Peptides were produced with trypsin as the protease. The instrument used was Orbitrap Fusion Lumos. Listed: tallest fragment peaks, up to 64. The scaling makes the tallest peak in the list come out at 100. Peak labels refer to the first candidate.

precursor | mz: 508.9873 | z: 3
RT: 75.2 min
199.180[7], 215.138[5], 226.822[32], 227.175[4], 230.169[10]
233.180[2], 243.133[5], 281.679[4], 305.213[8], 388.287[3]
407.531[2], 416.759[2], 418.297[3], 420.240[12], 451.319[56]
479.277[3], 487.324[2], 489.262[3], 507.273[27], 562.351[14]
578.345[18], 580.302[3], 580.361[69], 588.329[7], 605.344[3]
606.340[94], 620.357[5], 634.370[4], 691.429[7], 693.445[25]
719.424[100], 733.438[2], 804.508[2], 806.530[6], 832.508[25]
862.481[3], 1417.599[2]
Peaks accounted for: 199.180 is int LL-CO, 215.138 is int LE-CO, 227.175 is int LL, 243.133 is int LE, 281.679 is y(2)-H2O 2+, 305.213 is tag ion, 420.240 is b(1), 451.319 is y(1), 479.277 is a(2), 489.262 is b(2)-H2O, 507.273 is b(2), 562.351 is y(2)-H2O, 578.345 is a(3), 580.361 is y(2), 588.329 is b(3)-H2O, 606.340 is b(3), 691.429 is a(4), 693.445 is y(3), 719.424 is b(4), 804.508 is a(5), 806.530 is y(4), 832.508 is b(5)
Possible identities:
1) (+304.21)-DSVLLLEK(+304.21) 0.99
PTMs: a TMTpro tag on the N-terminus and a TMTpro tag on K8; Formula: C57[13C]14H123N11[15N]4O20; Calculated mass: 1523.9420 Da; Mass error: -1.3 ppm; Explained intensity: 86%; Cleavages seen: 7 of 7; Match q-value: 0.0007; Precursor neutral mass: 1523.940 Da; Order not shown by the fragments: none